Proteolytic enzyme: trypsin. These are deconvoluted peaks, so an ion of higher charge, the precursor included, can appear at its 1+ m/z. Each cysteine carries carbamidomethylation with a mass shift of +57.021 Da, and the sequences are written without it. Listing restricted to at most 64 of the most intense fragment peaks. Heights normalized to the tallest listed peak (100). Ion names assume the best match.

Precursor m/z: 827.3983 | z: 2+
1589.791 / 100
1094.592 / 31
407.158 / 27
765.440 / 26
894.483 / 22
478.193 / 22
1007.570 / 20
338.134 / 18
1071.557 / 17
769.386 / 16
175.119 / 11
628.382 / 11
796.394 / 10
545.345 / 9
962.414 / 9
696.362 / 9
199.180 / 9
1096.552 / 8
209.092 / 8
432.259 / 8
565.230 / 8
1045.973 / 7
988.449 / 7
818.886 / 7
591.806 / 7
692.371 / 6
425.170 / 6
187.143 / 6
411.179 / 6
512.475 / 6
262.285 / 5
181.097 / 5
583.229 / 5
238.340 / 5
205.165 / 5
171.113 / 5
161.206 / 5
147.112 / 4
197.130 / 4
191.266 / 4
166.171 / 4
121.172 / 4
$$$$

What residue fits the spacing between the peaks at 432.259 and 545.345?
Gap of 113.086 observed, consistent with residue mass 113.084 for leucine or isoleucine (L/I).

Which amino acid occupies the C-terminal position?
That is arginine (R).

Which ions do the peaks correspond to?
y1 (175.119), a2 (181.097), b2 (209.092), b3 (338.134), b4-H2O (407.158), b4 (425.170), y4 (432.259), b5-H2O (478.193), y5 (545.345), b6-H2O (565.230), b6 (583.229), y6 (692.371), y7-CH4SO (765.440), parent-NH3++ (818.886), y8-CH4SO (894.483), b9 (962.414), y9 (1071.557), y10-CH4SO (1094.592)

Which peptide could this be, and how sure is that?
[Gln->pyro-Glu]-QPESASLEHM[Oxidation]LGSLR
How sure: very high, 99%

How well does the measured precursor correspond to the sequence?
Since the calculated m/z is 827.3987, the error works out to -0.5 ppm.